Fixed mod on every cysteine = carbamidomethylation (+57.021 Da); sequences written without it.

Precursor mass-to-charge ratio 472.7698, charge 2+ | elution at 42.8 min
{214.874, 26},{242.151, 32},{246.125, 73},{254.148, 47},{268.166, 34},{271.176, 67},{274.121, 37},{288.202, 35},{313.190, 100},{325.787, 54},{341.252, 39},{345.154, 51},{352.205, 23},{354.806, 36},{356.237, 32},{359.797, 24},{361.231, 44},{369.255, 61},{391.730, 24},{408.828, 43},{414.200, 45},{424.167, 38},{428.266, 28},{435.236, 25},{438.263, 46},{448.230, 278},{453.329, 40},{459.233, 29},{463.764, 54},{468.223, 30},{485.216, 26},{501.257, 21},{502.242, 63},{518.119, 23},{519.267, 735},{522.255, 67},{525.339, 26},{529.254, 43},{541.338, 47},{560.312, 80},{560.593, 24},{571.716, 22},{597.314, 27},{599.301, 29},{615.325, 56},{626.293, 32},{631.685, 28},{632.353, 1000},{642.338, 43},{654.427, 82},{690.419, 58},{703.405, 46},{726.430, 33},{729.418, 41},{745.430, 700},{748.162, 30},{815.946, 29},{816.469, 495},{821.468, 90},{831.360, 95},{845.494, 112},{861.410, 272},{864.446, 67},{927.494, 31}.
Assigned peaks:
* 246.125 = internal CL-CO
* 271.176 = y2-NH3
* 274.121 = internal CL
* 288.202 = y2
* 313.190 = b4
* 345.154 = internal IAC
* 448.230 = y3
* 463.764 = parent-H2O²⁺
* 501.257 = y4-H2O
* 502.242 = y4-NH3
* 519.267 = y4
* 615.325 = y5-NH3
* 632.353 = y5
* 745.430 = y6
* 816.469 = y7
Suggested sequence: GAALIACLR
ID confidence: very high
Modified residues: only the fixed ones
Monoisotopic mass: 943.5273 Da
Precursor mass error: -2.4 ppm
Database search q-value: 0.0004
Observed mass: 943.525 Da
Residues the ladder does not order: G1-A2, L8-R9

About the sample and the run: The enzyme used for digestion was trypsin. Tandem mass spectra were obtained on timsTOF Pro.